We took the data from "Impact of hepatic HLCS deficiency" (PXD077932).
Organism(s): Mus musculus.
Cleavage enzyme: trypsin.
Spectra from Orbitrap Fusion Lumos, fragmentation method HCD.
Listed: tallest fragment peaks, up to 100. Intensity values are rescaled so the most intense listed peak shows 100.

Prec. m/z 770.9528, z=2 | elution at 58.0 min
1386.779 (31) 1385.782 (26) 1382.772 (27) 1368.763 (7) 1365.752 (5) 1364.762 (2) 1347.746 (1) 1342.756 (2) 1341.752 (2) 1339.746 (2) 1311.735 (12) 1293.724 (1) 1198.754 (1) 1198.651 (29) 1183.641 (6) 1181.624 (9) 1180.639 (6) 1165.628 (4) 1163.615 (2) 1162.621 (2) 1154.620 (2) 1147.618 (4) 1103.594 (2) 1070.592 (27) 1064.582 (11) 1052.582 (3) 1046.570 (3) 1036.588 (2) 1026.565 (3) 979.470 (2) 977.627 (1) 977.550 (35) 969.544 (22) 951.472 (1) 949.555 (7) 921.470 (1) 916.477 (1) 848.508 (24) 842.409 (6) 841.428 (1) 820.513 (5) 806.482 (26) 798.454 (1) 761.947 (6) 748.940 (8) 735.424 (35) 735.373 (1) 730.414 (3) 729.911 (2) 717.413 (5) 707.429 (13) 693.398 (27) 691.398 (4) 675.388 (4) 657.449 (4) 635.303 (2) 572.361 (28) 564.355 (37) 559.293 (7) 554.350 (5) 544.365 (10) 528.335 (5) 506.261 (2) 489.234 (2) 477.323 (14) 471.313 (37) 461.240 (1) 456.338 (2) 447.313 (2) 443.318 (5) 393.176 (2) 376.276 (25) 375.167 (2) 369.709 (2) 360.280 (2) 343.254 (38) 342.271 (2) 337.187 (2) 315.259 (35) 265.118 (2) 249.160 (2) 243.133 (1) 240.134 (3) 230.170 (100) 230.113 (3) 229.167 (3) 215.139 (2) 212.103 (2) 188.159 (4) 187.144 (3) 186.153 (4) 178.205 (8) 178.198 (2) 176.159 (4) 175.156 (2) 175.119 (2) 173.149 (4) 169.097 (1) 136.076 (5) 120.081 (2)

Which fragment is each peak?
376.28 = y1+ +K[TMT6plex]; 477.32 = y2+ +T; 564.36 = y3+ +S; 693.40 = y4+ +E; 806.48 = y5+ +L; 969.54 = y6+ +Y; 1070.59 = y7+ +T; 1198.65 = y8+ +Q; 343.25 = b1+ +[TMT6plex]-I; 471.31 = b2+ +Q; 572.36 = b3+ +T; 735.42 = b4+ +Y; 848.51 = b5+ +L; 977.55 = b6+ +E; 1064.58 = b7+ +S; 1165.63 = b8+ +T; 675.39 = y4-H2O+; 1052.58 = y7-H2O+; 1180.64 = y8-H2O+; 1181.62 = y8-NH3+; 554.35 = b3-H2O+; 717.41 = b4-H2O+; 1046.57 = b7-H2O+; 1147.62 = b8-H2O+; 315.26 = a1+; 443.32 = a2+; 544.37 = a3+; 707.43 = a4+; 820.51 = a5+; 949.56 = a6+; 1036.59 = a7+; 761.95 = precursor-H2O++; 212.10 = int(QT-H2O); 215.14 = int(LE-CO); 230.11 = int(QT); 243.13 = int(LE); 265.12 = int(TY); 375.17 = int(QTY-H2O); 393.18 = int(QTY); 506.26 = int(QTYL); 136.08 = imm Y; 230.17 = tag ion

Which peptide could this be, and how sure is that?
[TMT6plex]-IQTYLESTK[TMT6plex]
Estimated confidence: very high, 99%

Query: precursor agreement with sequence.
Error -0.2 ppm vs. calculated m/z 770.9530.

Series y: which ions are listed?
y1, y2, y3, y4, y5, y6, y7 and y8.